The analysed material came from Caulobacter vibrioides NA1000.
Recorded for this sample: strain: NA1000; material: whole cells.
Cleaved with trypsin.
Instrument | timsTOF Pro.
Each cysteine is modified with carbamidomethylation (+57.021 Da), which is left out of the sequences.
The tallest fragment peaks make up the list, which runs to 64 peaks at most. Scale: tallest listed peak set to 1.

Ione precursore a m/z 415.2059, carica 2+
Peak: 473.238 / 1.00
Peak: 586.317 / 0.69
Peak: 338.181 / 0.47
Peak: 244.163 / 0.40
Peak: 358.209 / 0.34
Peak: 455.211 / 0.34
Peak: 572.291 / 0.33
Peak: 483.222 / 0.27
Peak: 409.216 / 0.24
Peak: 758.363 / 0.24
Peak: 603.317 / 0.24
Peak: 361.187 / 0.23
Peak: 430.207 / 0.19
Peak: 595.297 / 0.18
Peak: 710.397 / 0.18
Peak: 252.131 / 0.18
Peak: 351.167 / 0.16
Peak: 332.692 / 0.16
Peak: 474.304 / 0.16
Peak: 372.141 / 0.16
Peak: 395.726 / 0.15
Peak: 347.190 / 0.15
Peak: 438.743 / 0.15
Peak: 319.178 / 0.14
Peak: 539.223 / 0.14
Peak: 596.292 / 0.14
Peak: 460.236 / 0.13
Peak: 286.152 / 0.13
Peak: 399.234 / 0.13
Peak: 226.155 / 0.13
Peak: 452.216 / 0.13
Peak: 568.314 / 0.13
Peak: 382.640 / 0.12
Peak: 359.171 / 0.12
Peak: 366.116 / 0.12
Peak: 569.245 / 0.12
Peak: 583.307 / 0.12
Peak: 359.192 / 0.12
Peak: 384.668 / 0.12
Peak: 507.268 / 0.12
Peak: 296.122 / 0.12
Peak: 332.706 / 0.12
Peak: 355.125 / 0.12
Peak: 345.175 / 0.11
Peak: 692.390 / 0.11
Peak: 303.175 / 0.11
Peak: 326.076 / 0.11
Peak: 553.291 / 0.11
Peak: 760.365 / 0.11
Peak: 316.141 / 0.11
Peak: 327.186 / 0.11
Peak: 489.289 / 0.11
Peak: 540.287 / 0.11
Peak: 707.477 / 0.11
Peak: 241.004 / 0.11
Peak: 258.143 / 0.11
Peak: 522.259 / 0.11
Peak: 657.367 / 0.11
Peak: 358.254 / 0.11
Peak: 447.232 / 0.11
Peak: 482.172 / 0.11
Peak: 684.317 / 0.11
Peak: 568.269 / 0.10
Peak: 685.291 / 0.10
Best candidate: DGALDNPK
Probability: 99%
Modified residues: none; Formula: C34H56N10O14; Calculated mass: 828.3977 Da; Explained intensity: 24%; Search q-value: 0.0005; From protein: N-acyl-L-amino acid amidohydrolase (CCNA_02540, A0A0H3C9C6); Taxon: Caulobacter vibrioides; Order not fixed by the main ion series: D1-G2, P7-K8
Annotation:
Peak: 473.238 / 1.00 <y_4>
Peak: 586.317 / 0.69 <y_5>
Peak: 338.181 / 0.47 <unassigned>
Peak: 244.163 / 0.40 <y_2>
Peak: 358.209 / 0.34 <y_3>
Peak: 455.211 / 0.34 <unassigned>
Peak: 572.291 / 0.33 <unassigned>
Peak: 483.222 / 0.27 <unassigned>
Peak: 409.216 / 0.24 <unassigned>
Peak: 758.363 / 0.24 <unassigned>
Peak: 603.317 / 0.24 <unassigned>
Peak: 361.187 / 0.23 <unassigned>
Peak: 430.207 / 0.19 <unassigned>
Peak: 595.297 / 0.18 <unassigned>
Peak: 710.397 / 0.18 <unassigned>
Peak: 252.131 / 0.18 <unassigned>
Peak: 351.167 / 0.16 <unassigned>
Peak: 332.692 / 0.16 <unassigned>
Peak: 474.304 / 0.16 <unassigned>
Peak: 372.141 / 0.16 <unassigned>
Peak: 395.726 / 0.15 <unassigned>
Peak: 347.190 / 0.15 <unassigned>
Peak: 438.743 / 0.15 <unassigned>
Peak: 319.178 / 0.14 <unassigned>
Peak: 539.223 / 0.14 <unassigned>
Peak: 596.292 / 0.14 <unassigned>
Peak: 460.236 / 0.13 <unassigned>
Peak: 286.152 / 0.13 <unassigned>
Peak: 399.234 / 0.13 <unassigned>
Peak: 226.155 / 0.13 <y_2-H2O>
Peak: 452.216 / 0.13 <unassigned>
Peak: 568.314 / 0.13 <y_5-H2O>
Peak: 382.640 / 0.12 <unassigned>
Peak: 359.171 / 0.12 <unassigned>
Peak: 366.116 / 0.12 <unassigned>
Peak: 569.245 / 0.12 <unassigned>
Peak: 583.307 / 0.12 <unassigned>
Peak: 359.192 / 0.12 <unassigned>
Peak: 384.668 / 0.12 <unassigned>
Peak: 507.268 / 0.12 <unassigned>
Peak: 296.122 / 0.12 <unassigned>
Peak: 332.706 / 0.12 <unassigned>
Peak: 355.125 / 0.12 <unassigned>
Peak: 345.175 / 0.11 <unassigned>
Peak: 692.390 / 0.11 <unassigned>
Peak: 303.175 / 0.11 <unassigned>
Peak: 326.076 / 0.11 <unassigned>
Peak: 553.291 / 0.11 <unassigned>
Peak: 760.365 / 0.11 <unassigned>
Peak: 316.141 / 0.11 <unassigned>
Peak: 327.186 / 0.11 <unassigned>
Peak: 489.289 / 0.11 <unassigned>
Peak: 540.287 / 0.11 <unassigned>
Peak: 707.477 / 0.11 <unassigned>
Peak: 241.004 / 0.11 <unassigned>
Peak: 258.143 / 0.11 <unassigned>
Peak: 522.259 / 0.11 <unassigned>
Peak: 657.367 / 0.11 <y_6>
Peak: 358.254 / 0.11 <unassigned>
Peak: 447.232 / 0.11 <unassigned>
Peak: 482.172 / 0.11 <unassigned>
Peak: 684.317 / 0.11 <unassigned>
Peak: 568.269 / 0.10 <unassigned>
Peak: 685.291 / 0.10 <unassigned>